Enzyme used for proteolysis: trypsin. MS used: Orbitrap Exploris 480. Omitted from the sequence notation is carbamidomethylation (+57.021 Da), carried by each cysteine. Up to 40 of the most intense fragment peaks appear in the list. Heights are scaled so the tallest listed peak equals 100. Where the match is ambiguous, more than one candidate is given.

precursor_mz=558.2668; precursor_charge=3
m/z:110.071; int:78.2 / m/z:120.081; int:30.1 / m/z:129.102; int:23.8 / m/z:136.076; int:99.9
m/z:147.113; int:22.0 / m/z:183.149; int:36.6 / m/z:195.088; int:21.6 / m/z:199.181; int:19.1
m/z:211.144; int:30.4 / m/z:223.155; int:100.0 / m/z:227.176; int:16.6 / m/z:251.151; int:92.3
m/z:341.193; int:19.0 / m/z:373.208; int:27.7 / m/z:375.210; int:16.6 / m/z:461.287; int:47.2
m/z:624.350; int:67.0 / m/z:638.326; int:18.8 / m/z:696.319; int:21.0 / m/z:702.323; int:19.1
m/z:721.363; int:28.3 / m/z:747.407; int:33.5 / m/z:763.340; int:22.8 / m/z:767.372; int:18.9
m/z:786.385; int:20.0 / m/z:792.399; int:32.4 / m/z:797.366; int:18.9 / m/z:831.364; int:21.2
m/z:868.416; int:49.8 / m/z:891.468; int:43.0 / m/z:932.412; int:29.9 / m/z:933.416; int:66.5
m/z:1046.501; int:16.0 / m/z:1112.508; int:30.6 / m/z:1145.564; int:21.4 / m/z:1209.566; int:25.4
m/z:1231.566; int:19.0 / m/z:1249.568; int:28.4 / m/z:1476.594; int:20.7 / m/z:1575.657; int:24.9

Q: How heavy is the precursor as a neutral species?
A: A neutral mass of 1671.779 Da follows from (m/z − 1.00728) × 3.

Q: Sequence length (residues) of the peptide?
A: Its length is 13 residues.

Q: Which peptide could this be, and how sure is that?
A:
1. LFYHSDLTEEQYK, high, 99%

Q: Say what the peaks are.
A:
y1 +K	147.113
y5	696.319
y6 +T	797.366
y9 +SDL	1112.508
y10 +H	1249.568
b6	763.340
y1-H2O	129.102
y10-H2O	1231.566
Imm-H	110.071
Imm-F	120.081
Imm-Y	136.076
Likely also present: HIPIYITEDM[Oxidation]VGHK, 3+, precursor 556.95. Ions: b2 251.151, y3 341.193, b4 461.287, b5 624.350, y6 702.323, y7 831.364, y8 932.412